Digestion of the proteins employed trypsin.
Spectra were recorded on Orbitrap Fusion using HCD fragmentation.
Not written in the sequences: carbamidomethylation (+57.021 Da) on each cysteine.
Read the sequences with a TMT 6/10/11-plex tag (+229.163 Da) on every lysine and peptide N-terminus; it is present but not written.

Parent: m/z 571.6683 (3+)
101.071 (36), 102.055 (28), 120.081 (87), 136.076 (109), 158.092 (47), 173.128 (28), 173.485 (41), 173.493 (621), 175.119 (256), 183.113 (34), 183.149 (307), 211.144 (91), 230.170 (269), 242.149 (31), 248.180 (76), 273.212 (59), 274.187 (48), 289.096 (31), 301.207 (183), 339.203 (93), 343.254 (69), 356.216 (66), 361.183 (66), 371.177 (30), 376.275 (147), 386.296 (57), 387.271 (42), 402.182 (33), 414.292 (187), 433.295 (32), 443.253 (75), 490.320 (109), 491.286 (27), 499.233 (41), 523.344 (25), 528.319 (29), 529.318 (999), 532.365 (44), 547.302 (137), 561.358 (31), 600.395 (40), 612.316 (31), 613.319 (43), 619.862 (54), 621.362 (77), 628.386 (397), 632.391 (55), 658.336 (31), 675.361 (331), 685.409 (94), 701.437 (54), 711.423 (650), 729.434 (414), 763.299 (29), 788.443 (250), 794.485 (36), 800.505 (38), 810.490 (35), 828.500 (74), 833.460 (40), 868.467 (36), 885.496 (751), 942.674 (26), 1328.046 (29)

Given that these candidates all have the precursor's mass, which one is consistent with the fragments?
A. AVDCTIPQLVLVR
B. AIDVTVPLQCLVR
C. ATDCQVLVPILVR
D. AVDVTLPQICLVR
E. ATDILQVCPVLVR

Answer: B
Matches among the b and y ions: 4 for A, 14 for B, 4 for C, 9 for D and 4 for E.

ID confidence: very high
Peak assignments: 101.071 -> imm Q, 158.092 -> y1-NH3, 175.119 -> y1, 183.149 -> internal-PL-CO, 211.144 -> internal-PL, 230.170 -> intact tag, 242.149 -> internal-LQ, 273.212 -> a1, 274.187 -> y2, 289.096 -> internal-QC, 301.207 -> b1, 339.203 -> internal-PLQ, 386.296 -> a2, 387.271 -> y3, 402.182 -> internal-LQC, 414.292 -> b2, 443.253 -> y7++, 499.233 -> internal-PLQC, 529.318 -> b3, 547.302 -> y4, 600.395 -> a4, 612.316 -> internal-PLQCL, 628.386 -> b4, 658.336 -> y5-NH3, 675.361 -> y5, 701.437 -> a5, 711.423 -> b5-H2O, 729.434 -> b5, 788.443 -> y6, 800.505 -> a6, 810.490 -> b6-H2O, 828.500 -> b6, 868.467 -> y7-NH3, 885.496 -> y7